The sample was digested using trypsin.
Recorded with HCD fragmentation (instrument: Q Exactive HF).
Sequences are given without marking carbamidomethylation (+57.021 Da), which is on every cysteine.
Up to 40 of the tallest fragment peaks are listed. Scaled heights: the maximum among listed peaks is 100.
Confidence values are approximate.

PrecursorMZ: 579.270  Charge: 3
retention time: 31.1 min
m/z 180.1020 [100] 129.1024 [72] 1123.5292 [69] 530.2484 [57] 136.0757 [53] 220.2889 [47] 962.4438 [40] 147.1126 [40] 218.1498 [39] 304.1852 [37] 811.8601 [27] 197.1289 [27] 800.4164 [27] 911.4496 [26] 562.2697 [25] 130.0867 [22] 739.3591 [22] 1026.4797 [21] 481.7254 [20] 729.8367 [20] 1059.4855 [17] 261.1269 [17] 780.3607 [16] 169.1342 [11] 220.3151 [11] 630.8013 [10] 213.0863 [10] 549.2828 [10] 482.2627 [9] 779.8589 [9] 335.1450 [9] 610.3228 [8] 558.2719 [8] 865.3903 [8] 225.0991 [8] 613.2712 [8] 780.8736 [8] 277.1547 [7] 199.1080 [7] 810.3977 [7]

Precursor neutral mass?
The calculation (m/z − 1.00728) × 3 returns 1734.788 Da.

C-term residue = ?
K, lysine.

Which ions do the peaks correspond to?
129.1024 = y1-H2O, 1123.5292 = y10, 136.0757 = immonium Y, 147.1126 = y1, 218.1498 = y2, 811.8601 = y14 2+, 197.1289 = b2-CH4SO, 911.4496 = y8, 562.2697 = y10 2+, 130.0867 = y1-NH3, 739.3591 = y6, 1026.4797 = y9, 729.8367 = y13-NH3 2+, 261.1269 = b2, 780.3607 = y14-CH4SO 2+ isotope, 630.8013 = y11 2+, 213.0863 = internal PD, 549.2828 = b5-CH4SO, 482.2627 = y4, 779.8589 = y14-CH4SO 2+, 610.3228 = y5, 225.0991 = internal SH, 613.2712 = b5, 810.3977 = y7

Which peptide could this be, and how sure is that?
LM[Oxidation]QSHPDTAEQTYAK (0.99)

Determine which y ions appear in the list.
y1, y2, y4, y5, y6, y7, y8, y9, y10, y11 and y14.

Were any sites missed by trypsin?
None were missed.

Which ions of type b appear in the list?
b2 and b5.